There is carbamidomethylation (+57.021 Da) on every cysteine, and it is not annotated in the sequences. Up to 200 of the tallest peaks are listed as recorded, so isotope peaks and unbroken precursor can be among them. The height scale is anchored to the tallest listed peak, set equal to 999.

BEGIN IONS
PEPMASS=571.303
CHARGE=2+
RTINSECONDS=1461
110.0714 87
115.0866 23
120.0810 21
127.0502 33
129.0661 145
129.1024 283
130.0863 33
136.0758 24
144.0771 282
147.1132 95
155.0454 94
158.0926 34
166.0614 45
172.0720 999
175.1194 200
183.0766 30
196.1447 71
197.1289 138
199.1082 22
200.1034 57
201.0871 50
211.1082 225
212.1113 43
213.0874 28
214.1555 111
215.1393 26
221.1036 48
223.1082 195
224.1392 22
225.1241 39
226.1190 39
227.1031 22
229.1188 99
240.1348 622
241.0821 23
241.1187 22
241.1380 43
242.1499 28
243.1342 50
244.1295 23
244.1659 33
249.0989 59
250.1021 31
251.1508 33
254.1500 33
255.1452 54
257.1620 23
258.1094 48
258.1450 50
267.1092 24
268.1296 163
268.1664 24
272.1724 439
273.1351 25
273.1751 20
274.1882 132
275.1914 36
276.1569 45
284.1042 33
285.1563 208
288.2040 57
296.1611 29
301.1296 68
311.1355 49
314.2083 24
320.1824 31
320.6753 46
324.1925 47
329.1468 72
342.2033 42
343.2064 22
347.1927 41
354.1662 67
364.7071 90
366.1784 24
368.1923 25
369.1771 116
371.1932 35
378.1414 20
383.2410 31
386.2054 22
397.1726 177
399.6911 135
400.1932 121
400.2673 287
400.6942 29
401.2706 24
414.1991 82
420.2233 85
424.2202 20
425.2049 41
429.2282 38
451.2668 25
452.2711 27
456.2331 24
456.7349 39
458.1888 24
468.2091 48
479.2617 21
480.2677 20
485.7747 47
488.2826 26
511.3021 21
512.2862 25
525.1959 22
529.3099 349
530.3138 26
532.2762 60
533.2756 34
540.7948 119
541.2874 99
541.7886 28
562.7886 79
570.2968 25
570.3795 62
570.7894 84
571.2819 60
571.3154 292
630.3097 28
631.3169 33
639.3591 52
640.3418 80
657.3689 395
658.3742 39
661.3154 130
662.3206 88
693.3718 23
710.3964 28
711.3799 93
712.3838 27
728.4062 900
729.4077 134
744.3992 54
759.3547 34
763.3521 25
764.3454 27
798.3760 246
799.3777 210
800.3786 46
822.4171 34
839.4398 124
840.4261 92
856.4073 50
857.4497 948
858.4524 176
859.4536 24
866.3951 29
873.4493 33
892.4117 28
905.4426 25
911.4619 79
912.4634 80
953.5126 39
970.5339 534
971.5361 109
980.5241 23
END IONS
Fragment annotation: 172.0720: b1, 857.4497: y7, 728.4062: y6, 240.1348: internal EK-H2O, 970.5339: y8, 272.1724: y2, 657.3689: y5, 529.3099: y4, 400.2673: y3, 144.0771: a1, 285.1563: b2, 175.1194: y1, 397.1726: b3-NH3, 858.4524: y7 isotope, 268.1296: b2-NH3, 729.4077: y6 isotope, 839.4398: y7-H2O, 971.5361: y8 isotope, 711.3799: y6-NH3, 840.4261: y7-NH3, 364.7071: y6^2, 420.2233: y7-H2O^2, 414.1991: b3, 640.3418: y5-NH3, 562.7886: prec-NH3^2, 329.1468: internal EAQ, 200.1034: internal AQ, 255.1452: y2-NH3, 639.3591: y5-H2O, 243.1342: internal IE, 201.0871: internal EA, 258.1450: internal EK, 311.1355: internal EAQ-H2O, 468.2091: b4-NH3, 258.1094: internal QE, 485.7747: y8^2, 320.6753: y5-NH3^2, 241.1380: internal EK-H2O isotope, 953.5126: y8-NH3, 225.1241: internal IE-H2O, 658.3742: y5 isotope, 429.2282: y7^2, 158.0926: y1-NH3, 383.2410: y3-NH3, 320.1824: y5-H2O^2, 183.0766: internal EA-H2O, 710.3964: y6-H2O, 712.3838: y6-NH3 isotope, 215.1393: internal IE-CO, 530.3138: y4 isotope, 512.2862: y4-NH3, 458.1888: internal EAQE, 401.2706: y3 isotope, 859.4536: y7 2nd isotope, 257.1620: a2, 386.2054: a3, 511.3021: y4-H2O, 273.1751: y2 isotope
ID: [+43.0058]-QIEAQEKPR
Reliability: very strong, 99%
Next best: none in contention
Mods: carbamylation on the N-terminus
Monoisotopic mass: 1140.5887 Da
Intensity explained: 60%
From protein: Spectrin beta chain, non-erythrocytic 1 (SPTBN1, Q01082)
Location: 1933-1941
Observed mass: 1140.591 Da

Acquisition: Taxonomy: Homo sapiens. Experimental condition: clinical group: histologically normal; time: adult; material: frontal cortex; extract: basic reversed-phase peptide fractionation; method: basic reversed-phase fractionation, LTQ Orbitrap Elite; fraction: 09. Protein digestion was performed with trypsin. Fragmentation mode: HCD.